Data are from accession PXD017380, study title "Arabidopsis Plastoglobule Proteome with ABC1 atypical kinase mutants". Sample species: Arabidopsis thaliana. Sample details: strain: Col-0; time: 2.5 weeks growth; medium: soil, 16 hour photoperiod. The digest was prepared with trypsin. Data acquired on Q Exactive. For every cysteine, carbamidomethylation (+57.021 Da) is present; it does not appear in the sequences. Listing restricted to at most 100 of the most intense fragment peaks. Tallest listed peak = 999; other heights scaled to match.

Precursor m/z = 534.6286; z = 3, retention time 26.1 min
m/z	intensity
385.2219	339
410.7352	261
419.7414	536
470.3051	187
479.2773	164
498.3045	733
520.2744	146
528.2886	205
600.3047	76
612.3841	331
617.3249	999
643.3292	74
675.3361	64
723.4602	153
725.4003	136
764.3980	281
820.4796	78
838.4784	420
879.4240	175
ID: LRDLPKDFPSTNAK
Confidence in the match: good
Modifications: none
Precursor mass error: +4.2 ppm
Matched intensity: 78%
Residues whose order the peaks leave open: L1-D3, P5-K6, S10-K14
Fragment assignments: 617.3249: y6 | 498.3045: b4 | 419.7414: b7 2+ | 838.4784: b7 | 385.2219: b3 | 764.3980: y7 | 410.7352: b7-H2O 2+ | 879.4240: y8 | 723.4602: b6 | 520.2744: y5 | 820.4796: b7-H2O | 600.3047: y6-NH3